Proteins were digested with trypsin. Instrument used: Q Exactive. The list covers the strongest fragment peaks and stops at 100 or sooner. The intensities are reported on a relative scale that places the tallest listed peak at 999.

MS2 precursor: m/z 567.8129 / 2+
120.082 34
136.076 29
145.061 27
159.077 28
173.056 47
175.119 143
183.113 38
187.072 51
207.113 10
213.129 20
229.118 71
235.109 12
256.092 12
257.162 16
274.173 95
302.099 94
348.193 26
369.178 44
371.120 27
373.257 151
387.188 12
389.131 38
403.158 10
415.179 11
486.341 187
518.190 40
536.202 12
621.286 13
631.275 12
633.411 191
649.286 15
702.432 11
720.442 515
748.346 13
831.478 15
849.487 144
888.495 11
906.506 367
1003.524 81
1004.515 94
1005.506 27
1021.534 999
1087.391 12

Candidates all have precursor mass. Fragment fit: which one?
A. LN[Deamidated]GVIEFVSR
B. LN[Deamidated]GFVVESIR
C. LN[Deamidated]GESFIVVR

Choice C (LN[Deamidated]GESFIVVR).

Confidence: 0.99
Peak identities: imm F 120.082, internal-N[Deamidated]G-CO 145.061, internal-GE-CO 159.077, internal-N[Deamidated]G 173.056, y1 175.119, internal-GE 187.072, internal-SF-CO 207.113, b2 229.118, internal-SF 235.109, y2-NH3 257.162, internal-N[Deamidated]GE 302.099, internal-SFI 348.193, y3 373.257, a4 387.188, internal-N[Deamidated]GES 389.131, b4 415.179, y4 486.341, a6 621.286, b6-H2O 631.275, y5 633.411, b6 649.286, y6-H2O 702.432, y6 720.442, y7-H2O 831.478, y7 849.487, y8-H2O 888.495, y8 906.506, y9-H2O 1003.524, y9-NH3 1004.515, y9 1021.534